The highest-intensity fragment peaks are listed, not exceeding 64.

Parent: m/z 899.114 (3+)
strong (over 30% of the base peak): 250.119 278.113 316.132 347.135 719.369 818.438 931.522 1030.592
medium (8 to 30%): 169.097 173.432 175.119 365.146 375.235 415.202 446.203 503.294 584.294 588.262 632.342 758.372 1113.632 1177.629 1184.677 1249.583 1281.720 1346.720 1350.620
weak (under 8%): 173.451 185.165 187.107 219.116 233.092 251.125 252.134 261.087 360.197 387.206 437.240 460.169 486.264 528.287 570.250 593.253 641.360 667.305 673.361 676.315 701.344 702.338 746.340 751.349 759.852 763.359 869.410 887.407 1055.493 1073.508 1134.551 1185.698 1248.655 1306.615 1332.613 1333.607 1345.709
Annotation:
175.12  y1 +R
375.24  y3 +SI
503.29  y4 +Q
632.34  y5 +E
719.37  y6 +S
818.44  y7 +V
931.52  y8 +L
1030.59  y9 +V
1177.63  y10 +M[Oxidation]
1248.66  y11 +A
1345.71  y12 +P
673.36  y12++
278.11  b2 +NY
365.15  b3 +S
593.25  b5 +VE
763.36  b7 +GL
1134.55  b10 +KNE
1249.58  b11 +D
1350.62  b12 +T
759.85  b14++ +PA
486.26  y4-NH3
702.34  y6-NH3
1113.63  y10-CH4SO
1281.72  y12-CH4SO
641.36  y12-CH4SO++
261.09  b2-NH3
347.14  b3-H2O
446.20  b4-H2O
746.34  b7-NH3
1332.61  b12-H2O
1333.61  b12-NH3
667.31  b12-NH3++
751.35  b14-NH3++
250.12  a2
169.10  int(PA)
187.11  int(SV)
316.13  int(PAM[Oxidation])
360.20  int(M[Oxidation]VL)
415.20  int(PAM[Oxidation]V)
460.17  int(NEDT)
528.29  int(PAM[Oxidation]VL)
1346.72  y12 M+1
Top hit: NYSVEGLKNEDTPAM[Oxidation]VLVSEQSIR - very high
Mods: oxidation on M15
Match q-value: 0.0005
Source protein: Heat shock protein 90 (Heat shock protein HtpG)(High temperature protein G) (htpG, Q18D10)
Species: Clostridioides difficile
Neutral mass: 2694.320 Da
Stretches of unproven order: N1-Y2, V4-E5, G6-L7, K8-E10, S22-I23

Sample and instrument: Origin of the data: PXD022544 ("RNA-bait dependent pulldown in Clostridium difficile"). This one is from Clostridioides difficile 630. RNA-binding proteins of Clostridium difficile strain 630 were captured from cell lysate with biotinylated bait RNAs on streptavidin beads and identified by mass spectrometry. Conditions of this sample: strain: 630; material: cell lysate; extract: RNA-bait pull-down eluate (streptavidin beads). Enzyme: trypsin. Spectra from Orbitrap Fusion, fragmentation method HCD.